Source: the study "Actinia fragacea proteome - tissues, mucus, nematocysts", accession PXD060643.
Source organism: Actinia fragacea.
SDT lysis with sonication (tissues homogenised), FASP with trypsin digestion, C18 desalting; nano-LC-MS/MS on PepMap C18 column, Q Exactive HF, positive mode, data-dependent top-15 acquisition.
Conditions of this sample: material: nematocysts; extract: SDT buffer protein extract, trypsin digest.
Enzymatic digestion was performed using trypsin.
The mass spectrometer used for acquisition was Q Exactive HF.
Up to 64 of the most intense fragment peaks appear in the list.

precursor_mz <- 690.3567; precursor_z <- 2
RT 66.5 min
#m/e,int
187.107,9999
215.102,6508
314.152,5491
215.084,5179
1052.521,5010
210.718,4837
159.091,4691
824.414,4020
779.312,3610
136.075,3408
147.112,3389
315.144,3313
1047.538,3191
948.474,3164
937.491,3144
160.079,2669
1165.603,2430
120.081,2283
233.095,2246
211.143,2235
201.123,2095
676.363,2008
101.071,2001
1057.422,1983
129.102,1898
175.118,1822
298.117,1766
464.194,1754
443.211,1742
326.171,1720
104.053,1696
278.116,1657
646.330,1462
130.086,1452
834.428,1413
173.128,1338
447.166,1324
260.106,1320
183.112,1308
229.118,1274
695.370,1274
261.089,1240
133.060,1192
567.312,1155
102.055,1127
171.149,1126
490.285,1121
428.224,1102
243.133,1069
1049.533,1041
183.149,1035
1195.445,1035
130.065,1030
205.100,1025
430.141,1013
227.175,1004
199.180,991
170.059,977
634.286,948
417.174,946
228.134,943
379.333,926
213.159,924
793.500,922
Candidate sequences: {"DVLDIEQFSSVK": 0.99}
Chemical formula: C61H98N14O22
Precursor error: +0.6 ppm
Matched intensity: 34%
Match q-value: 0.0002
From protein: G protein-coupled receptor kinase (LOC116288429, A0A6P8H432)
Stretches of unproven order: D1-V2, F8-V11
Fragment matches: 101.07 Q immonium, 102.06 E immonium, 120.08 F immonium, 129.10 y(1)-H2O, 130.09 y(1)-NH3, 147.11 y(1), 187.11 a(2), 215.10 b(2), 443.21 b(4), 567.31 y(5), 695.37 y(6), 824.41 y(7), 937.49 y(8), 1052.52 y(9), 1165.60 y(10)